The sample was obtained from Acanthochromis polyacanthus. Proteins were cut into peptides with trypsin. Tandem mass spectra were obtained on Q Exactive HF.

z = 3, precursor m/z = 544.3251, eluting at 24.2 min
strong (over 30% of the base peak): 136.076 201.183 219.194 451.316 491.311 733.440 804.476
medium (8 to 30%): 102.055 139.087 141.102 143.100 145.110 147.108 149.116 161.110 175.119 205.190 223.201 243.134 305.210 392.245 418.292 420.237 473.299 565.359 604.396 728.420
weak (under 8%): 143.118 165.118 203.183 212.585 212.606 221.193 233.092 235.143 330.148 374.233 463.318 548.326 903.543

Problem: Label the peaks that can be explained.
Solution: y1 = 451.316, y2 = 565.359, y3 = 728.420, b1 = 392.245, b2 = 491.311, b3 = 604.396, b4 = 733.440, b5 = 804.476, b6 = 903.543, y2-NH3 = 548.326, b2-H2O = 473.299, a2 = 463.318, int. IE = 243.134, immonium E = 102.055, immonium Y = 136.076, intact tag = 305.210

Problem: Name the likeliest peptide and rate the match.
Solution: [+304.2054]-SVIEAVYNK[+304.2054]
Probability: 99%

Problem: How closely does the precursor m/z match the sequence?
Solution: Error in ppm: -1.0 (calculated m/z 544.3257).